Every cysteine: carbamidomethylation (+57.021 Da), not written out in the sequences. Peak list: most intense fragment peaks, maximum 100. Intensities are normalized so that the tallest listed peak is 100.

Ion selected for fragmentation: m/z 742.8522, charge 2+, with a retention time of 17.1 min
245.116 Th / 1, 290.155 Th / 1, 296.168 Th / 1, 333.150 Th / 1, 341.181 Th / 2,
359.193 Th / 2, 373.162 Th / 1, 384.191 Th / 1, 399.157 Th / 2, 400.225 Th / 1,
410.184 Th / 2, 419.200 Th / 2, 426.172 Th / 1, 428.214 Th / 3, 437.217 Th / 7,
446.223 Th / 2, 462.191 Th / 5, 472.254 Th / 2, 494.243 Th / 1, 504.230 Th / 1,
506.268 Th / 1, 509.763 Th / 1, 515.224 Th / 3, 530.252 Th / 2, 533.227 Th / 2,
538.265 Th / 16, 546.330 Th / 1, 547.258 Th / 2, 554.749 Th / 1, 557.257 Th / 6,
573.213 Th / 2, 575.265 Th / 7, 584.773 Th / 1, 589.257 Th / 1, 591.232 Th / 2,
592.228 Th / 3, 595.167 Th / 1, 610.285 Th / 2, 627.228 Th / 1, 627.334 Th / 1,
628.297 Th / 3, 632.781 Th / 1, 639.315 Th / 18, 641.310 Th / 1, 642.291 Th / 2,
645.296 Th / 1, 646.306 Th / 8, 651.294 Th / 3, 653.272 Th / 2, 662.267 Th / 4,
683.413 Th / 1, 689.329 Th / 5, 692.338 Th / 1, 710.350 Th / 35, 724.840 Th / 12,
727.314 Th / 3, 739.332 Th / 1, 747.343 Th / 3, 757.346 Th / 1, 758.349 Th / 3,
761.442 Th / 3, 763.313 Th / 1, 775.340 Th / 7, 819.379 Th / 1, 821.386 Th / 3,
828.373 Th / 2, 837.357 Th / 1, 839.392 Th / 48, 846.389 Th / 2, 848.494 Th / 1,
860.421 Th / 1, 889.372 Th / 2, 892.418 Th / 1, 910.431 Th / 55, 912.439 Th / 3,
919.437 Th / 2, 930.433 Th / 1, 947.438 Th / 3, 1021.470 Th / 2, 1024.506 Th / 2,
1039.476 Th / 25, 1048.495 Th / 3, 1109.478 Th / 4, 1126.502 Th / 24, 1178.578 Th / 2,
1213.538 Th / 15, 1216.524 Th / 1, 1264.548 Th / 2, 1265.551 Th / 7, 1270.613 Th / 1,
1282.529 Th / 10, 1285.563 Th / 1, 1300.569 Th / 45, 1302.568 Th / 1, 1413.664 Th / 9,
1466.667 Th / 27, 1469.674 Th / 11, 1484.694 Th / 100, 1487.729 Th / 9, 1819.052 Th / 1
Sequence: ALSSSEAEATTFDR
How sure: near certain
Could also be: -
Elemental formula: C61H97N17O26
Calculated mass: 1483.6791 Da
Explained intensity: 72%
Bond coverage: 11 of 13
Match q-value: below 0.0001
Residues whose order the peaks leave open: F12-R14
Ion assignments: b4-H2O 341.181 | b4 359.193 | y3-H2O 419.200 | b5-H2O 428.214 | y3 437.217 | b5 446.223 | y4 538.265 | y10-H2O^2 554.749 | b6-H2O 557.257 | b6 575.265 | b7-H2O 628.297 | y5 639.315 | b7 646.306 | y6-H2O 692.338 | y6 710.350 | b8-H2O 757.346 | b8 775.340 | y7-H2O 821.386 | b9-H2O 828.373 | y7 839.392 | b9 846.389 | y8-H2O 892.418 | y8 910.431 | a10 919.437 | b10 947.438 | y9-H2O 1021.470 | y9 1039.476 | b11 1048.495 | y10-NH3 1109.478 | y10 1126.502 | y11 1213.538 | y12 1300.569 | y13 1413.664 | precursor 1484.694

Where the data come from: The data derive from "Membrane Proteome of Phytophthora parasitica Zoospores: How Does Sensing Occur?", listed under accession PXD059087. Sample origin: Phytophthora nicotianae. Sample conditions: material: zoospore flagella membrane fraction; time: zoospore stage; medium: V8 liquid medium, then 2% water agar for 7 days, zoospores released in water; extract: membrane-enriched (Mem-PER), SDS-PAGE gel band in-gel tryptic digest. Digestion of the proteins employed trypsin. The peptides were measured on timsTOF Pro.